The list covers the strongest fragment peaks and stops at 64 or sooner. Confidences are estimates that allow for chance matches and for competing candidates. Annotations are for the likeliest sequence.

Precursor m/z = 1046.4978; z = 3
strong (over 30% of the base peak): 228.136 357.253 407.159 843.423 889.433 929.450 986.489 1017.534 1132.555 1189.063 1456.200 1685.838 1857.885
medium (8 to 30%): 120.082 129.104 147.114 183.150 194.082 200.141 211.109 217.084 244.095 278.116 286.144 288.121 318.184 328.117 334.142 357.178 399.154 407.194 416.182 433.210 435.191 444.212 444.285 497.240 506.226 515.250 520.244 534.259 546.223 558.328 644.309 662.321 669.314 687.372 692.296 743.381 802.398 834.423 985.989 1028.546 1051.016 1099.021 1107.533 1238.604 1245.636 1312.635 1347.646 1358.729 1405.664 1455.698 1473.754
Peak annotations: {"y1": 147.114, "y3": 357.253, "y4": 444.285, "y5": 558.328, "y6": 687.372, "y7": 802.398, "y8": 889.433, "y9": 1017.534, "y10": 1132.555, "y11": 1245.636, "y12": 1358.729, "y13": 1473.754, "y15": 1685.838, "y15^2+": 843.423, "y17": 1857.885, "y17^2+": 929.450, "y18^2+": 985.989, "y20^2+": 1107.533, "y21^2+": 1189.063, "y22^2+": 1238.604, "y24^2+": 1347.646, "y26^2+": 1455.698, "b2": 228.136, "b4": 444.212, "b5": 515.250, "b6": 662.321, "y1-18": 129.104, "y15-18^2+": 834.423, "y20-17^2+": 1099.021, "b2-17": 211.109, "b5-18": 497.240, "b6-18": 644.309, "b7-18": 743.381, "a2": 200.141, "internal TD": 217.084, "internal NE": 244.095, "internal YN": 278.116, "internal IGD": 286.144, "internal TDA": 288.121, "internal AFV": 318.184, "internal DPD": 328.117, "internal DAF": 334.142, "internal NEI": 357.178, "internal YNE": 407.159, "internal QTDA": 416.182, "internal DAFV": 433.210, "internal TDAF": 435.191, "internal VYNE": 506.226, "internal YNEI": 520.244, "internal PDDLID": 669.314, "imm F": 120.082, "y18^2+ isotope": 986.489, "y26^2+ isotope": 1456.200}
Leading candidate: VQTDAFVYNEIGDPDDLIDKSDENSPLK
Confidence: high
Not ruled out: none close
Monoisotopic mass: 3136.4724 Da | Precursor mass error: -0.3 ppm | Explained intensity: 88% | Backbone bonds with an ion: 21 of 27 | Organism: Trichoplusia ni

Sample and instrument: Sample origin: Trichoplusia ni. Conditions of this sample: strain: High Five cells; material: purified recombinant human UBR4/KCMF1/CALM1 complex with copurified insect proteins; extract: HisTrap affinity and size-exclusion purification. The digest was prepared with trypsin. Precursors were fragmented using HCD; instrument: Orbitrap Exploris 480.